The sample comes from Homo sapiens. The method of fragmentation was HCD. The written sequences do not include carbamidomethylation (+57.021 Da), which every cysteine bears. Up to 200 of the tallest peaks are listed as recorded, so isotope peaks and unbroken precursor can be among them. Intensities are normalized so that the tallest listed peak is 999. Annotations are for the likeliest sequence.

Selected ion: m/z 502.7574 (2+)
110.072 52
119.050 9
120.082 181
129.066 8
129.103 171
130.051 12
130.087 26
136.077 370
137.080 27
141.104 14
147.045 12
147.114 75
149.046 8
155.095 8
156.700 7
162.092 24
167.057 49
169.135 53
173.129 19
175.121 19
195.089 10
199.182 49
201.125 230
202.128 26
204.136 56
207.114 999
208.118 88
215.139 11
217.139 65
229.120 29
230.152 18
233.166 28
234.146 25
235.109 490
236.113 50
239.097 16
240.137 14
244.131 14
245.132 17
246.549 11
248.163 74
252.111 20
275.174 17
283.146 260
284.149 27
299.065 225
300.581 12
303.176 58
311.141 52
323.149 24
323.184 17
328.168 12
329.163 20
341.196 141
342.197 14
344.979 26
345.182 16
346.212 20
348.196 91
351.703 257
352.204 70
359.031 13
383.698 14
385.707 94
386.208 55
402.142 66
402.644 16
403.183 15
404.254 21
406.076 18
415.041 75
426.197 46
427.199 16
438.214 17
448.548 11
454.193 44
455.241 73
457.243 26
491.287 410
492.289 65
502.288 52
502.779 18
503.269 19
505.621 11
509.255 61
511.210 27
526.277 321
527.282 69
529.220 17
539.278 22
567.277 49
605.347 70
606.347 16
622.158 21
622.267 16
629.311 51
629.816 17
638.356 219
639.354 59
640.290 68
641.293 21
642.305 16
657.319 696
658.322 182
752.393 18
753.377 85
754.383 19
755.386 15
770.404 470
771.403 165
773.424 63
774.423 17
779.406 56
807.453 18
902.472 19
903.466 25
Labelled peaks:
- imm(H), 110.072
- imm(F), 120.082
- y1-18, 129.103
- y1-17, 130.087
- y1, 147.114
- internal HG, 195.089
- y2, 204.136
- a2, 207.114
- a2 isotope, 208.118
- internal IM-28, 217.139
- b2, 235.109
- b2 isotope, 236.113
- internal IM, 245.132
- internal NH, 252.111
- internal ANH, 323.149
- y3-18, 323.184
- y6(2+), 329.163
- y3, 341.196
- y3 isotope, 342.197
- b3, 348.196
- y7(2+), 385.707
- y7(2+) isotope, 386.208
- y4-17, 438.214
- internal MANH, 454.193
- y4, 455.241
- y5-17, 509.255
- y5, 526.277
- y5 isotope, 527.282
- y6-17, 640.290
- y6-17 isotope, 641.293
- y6, 657.319
- y6 isotope, 658.322
- y7-17, 753.377
- y7-17 isotope, 754.383
- y7-17 2nd isotope, 755.386
- y7, 770.404
- y7 isotope, 771.403
Best match: SFIMANHGK
Match confidence: firm
Modified residues: none; Molecular formula: C44H69N13O12S; Mass error: +9.3 ppm; Matched intensity: 56%; From protein: tRNA (guanine(10)-N(2))-methyltransferase TRMT11 (TRMT11, Q7Z4G4); Residues: 204-212; Species: Homo sapiens